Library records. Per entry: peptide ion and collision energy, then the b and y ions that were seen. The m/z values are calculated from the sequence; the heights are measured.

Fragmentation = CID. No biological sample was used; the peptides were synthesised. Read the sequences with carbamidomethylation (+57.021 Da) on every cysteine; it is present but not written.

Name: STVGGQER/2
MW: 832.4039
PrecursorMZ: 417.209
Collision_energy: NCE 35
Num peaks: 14
175.119 50 y1
189.087 240 b2
245.124 20 y4^2+
288.155 110 b3
304.162 80 y2
323.169 819 y6^2+
345.177 220 b4
373.693 60 y7^2+
402.198 180 b5
432.220 40 y3
489.242 220 y4
546.263 999 y5
645.331 849 y6
659.299 30 b7

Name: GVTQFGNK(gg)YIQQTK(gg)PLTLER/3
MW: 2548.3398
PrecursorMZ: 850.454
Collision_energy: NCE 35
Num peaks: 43
258.145 10 b3
304.162 20 y2
386.203 10 b4
417.246 50 y3
473.741 20 b8^2+
485.788 60 y7^2+
518.293 90 y4
533.272 70 b5
536.311 60 y8^2+
555.272 10 b9^2+
590.293 20 b6
600.341 60 y9^2+
611.814 20 b10^2+
631.377 40 y5
664.370 80 y10^2+
675.844 30 b11^2+
704.336 40 b7
720.912 100 y11^2+
728.430 999 y6
739.873 40 b12^2+
790.397 40 b13^2+
802.444 120 y12^2+
911.466 230 b14^2+
923.513 80 y13^2+
946.474 80 b8
959.992 30 b15^2+
970.568 140 y7
980.534 90 y14^2+
1009.045 330 y15^2+
1016.534 20 b16^2+
1071.616 140 y8
1082.579 230 y16^2+
1109.537 100 b9
1123.600 40 b18^2+
1146.608 60 y17^2+
1188.121 70 b19^2+
1197.132 100 y18^2+
1199.674 80 y9
1222.621 120 b10
1327.733 50 y10
1350.680 50 b11
1478.739 20 b12
1579.786 10 b13

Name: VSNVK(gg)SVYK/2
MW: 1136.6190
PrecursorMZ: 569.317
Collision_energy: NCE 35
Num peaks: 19
187.108 40 b2
301.151 160 b3
310.176 150 y2
369.711 10 y5^2+
400.219 150 b4
409.245 80 y3
414.732 20 b7^2+
419.245 60 y6^2+
476.267 579 y7^2+
496.277 500 y4
519.783 659 y8^2+
642.357 160 b5
729.389 60 b6
738.414 999 y5
828.457 90 b7
837.483 180 y6
951.526 200 y7
991.521 130 b8
1038.558 50 y8

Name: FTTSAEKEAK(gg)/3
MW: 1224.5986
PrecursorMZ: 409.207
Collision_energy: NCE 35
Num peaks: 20
231.121 60 y3^2+
249.123 240 b2
261.156 100 y1
295.169 20 y4^2+
332.193 80 y2
359.690 110 y5^2+
383.193 10 b7^2+
395.209 40 y6^2+
438.725 140 y7^2+
447.714 40 b8^2+
461.235 70 y3
483.232 70 b9^2+
489.249 999 y8^2+
508.240 10 b5
539.772 210 y9^2+
589.330 30 y4
637.283 10 b6
718.373 40 y5
789.410 50 y6
876.442 10 y7

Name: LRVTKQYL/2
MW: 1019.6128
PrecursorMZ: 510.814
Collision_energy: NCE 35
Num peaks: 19
235.658 30 b4^2+
270.192 80 b2
276.163 20 y4^2+
295.165 390 y2
299.705 60 b5^2+
363.735 220 b6^2+
369.261 50 b3
376.221 10 y6^2+
423.224 100 y3
445.266 999 b7^2+
454.272 609 y7^2+
470.309 260 b4
551.319 50 y4
598.404 539 b5
652.366 80 y5
726.462 609 b6
751.435 70 y6
889.525 50 b7
907.536 20 y7

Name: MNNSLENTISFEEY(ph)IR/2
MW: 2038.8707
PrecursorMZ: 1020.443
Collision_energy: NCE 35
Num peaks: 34
288.203 20 y2
360.134 110 b3
447.166 150 b4
531.233 490 y3
560.250 170 b5
568.755 30 y8^2+
619.279 60 y9^2+
660.275 300 y4
676.300 80 y10^2+
689.292 250 b6
740.821 60 y11^2+
789.318 290 y5
797.363 110 y12^2+
803.335 140 b7
840.879 120 y13^2+
897.901 250 y14^2+
904.383 230 b8
936.386 999 y6
954.922 130 y15^2+
1023.418 190 y7
1104.499 190 b10
1136.502 799 y8
1237.550 709 y9
1251.567 70 b11
1351.593 909 y10
1380.610 180 b12
1480.636 450 y11
1509.653 130 b13
1593.720 300 y12
1680.752 160 y13
1752.682 50 b14
1794.795 40 y14
1865.766 130 b15
1908.838 20 y15

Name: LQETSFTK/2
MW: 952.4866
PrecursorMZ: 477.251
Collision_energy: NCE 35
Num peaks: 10
242.150 340 b2
248.160 20 y2
371.193 70 b3
395.229 30 y3
420.709 100 y7^2+
482.261 20 y4
583.309 160 y5
712.351 999 y6
807.388 10 b7
840.410 50 y7

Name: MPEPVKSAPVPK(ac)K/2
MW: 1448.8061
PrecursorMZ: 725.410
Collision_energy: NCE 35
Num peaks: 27
229.101 10 b2
317.218 70 y2
358.143 150 b3
414.271 769 y3
448.782 30 y8^2+
498.316 10 y9^2+
513.340 30 y4
546.842 220 y10^2+
554.264 80 b5
610.392 140 y5
611.364 140 y11^2+
652.358 100 b12^2+
659.890 250 y12^2+
681.429 110 y6
682.359 80 b6
768.461 170 y7
769.391 50 b7
840.428 100 b8
896.556 100 y8
937.481 10 b9
995.625 10 y9
1036.550 999 b10
1092.678 420 y10
1133.602 20 b11
1221.720 90 y11
1303.708 70 b12
1318.773 20 y12

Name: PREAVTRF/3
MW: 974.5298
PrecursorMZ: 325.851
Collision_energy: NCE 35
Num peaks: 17
166.086 90 y1
192.106 60 b3^2+
212.121 50 y3^2+
227.624 300 b4^2+
254.161 100 b2
261.655 80 y4^2+
277.158 380 b5^2+
297.174 10 y5^2+
322.187 30 y2
383.204 70 b3
405.733 220 b7^2+
423.235 999 y3
439.746 80 y7^2+
454.241 500 b4
522.303 120 y4
553.309 40 b5
593.341 10 y5

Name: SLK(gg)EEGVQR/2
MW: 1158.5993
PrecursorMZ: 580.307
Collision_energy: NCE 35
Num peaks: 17
175.119 30 y1
201.123 20 b2
303.178 110 y2
402.246 20 y3
443.261 310 b3
459.267 170 y4
480.249 999 y7^2+
493.251 10 b8^2+
536.791 60 y8^2+
572.304 60 b4
588.310 180 y5
701.346 60 b5
717.353 380 y6
758.368 20 b6
857.436 70 b7
959.490 90 y7
985.495 60 b8

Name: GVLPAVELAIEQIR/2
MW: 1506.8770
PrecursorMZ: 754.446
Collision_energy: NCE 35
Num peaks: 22
270.181 20 b3
288.203 30 y2
416.262 100 y3
438.271 20 b5
537.340 70 b6
545.304 210 y4
619.859 999 y11^2+
658.388 190 y5
666.382 70 b7
676.401 190 y12^2+
729.425 140 y6
779.466 80 b8
842.509 90 y7
850.503 160 b9
963.587 160 b10
971.552 150 y8
1070.620 40 y9
1092.630 100 b11
1141.658 10 y10
1220.688 60 b12
1238.710 180 y11
1333.773 100 b13

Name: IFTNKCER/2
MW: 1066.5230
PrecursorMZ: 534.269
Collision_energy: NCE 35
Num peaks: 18
175.119 170 y1
261.160 180 b2
296.647 20 y4^2+
304.162 60 y2
353.669 30 y5^2+
362.207 90 b3
382.692 20 b6^2+
404.193 799 y6^2+
464.192 390 y3
476.250 50 b4
477.727 939 y7^2+
592.287 250 y4
604.345 30 b5
706.330 350 y5
764.376 40 b6
807.378 999 y6
893.419 250 b7
954.446 30 y7